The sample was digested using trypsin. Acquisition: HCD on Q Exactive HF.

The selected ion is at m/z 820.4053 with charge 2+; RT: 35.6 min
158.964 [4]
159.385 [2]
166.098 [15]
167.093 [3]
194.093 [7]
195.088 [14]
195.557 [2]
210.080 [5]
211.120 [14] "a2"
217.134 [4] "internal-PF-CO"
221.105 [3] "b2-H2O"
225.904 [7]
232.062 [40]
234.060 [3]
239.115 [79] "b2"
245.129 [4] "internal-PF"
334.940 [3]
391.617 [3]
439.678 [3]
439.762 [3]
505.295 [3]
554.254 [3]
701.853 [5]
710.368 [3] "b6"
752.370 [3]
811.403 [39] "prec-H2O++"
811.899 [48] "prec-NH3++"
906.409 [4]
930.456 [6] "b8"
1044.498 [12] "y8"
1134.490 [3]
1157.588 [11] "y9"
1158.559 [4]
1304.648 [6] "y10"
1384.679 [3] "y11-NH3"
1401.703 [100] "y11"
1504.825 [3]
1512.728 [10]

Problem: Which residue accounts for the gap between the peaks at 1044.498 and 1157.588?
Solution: The two peaks differ by 113.090; this matches leucine or isoleucine (L/I), residue mass 113.084.

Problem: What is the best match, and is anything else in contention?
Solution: HTPFLNGYRPQFY 0.99

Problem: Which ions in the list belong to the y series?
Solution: y8, y9, y10 and y11.